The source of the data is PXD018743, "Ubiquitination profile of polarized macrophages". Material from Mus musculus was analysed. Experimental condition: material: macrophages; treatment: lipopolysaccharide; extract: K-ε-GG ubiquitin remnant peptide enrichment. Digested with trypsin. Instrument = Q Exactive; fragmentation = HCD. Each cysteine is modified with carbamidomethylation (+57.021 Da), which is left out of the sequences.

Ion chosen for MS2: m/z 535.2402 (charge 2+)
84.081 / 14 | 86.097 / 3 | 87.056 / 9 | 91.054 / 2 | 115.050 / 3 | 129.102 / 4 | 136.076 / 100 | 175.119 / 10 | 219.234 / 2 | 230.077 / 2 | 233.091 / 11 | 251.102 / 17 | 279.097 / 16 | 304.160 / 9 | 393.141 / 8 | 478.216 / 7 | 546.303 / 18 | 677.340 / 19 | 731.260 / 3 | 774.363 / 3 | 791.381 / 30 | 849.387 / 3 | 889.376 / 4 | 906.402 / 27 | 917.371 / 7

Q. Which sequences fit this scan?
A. YDNMK(gg)ER
Confidence in the match: almost certain, 99%
Competing matches: none

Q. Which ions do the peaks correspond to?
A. 175.119 y1; 304.160 y2; 546.303 y3; 677.340 y4; 791.381 y5; 906.402 y6; 279.097 b2; 393.141 b3; 774.363 y5-17; 889.376 y6-17; 251.102 a2; 230.077 internal-DN; 87.056 Imm-N; 136.076 Imm-Y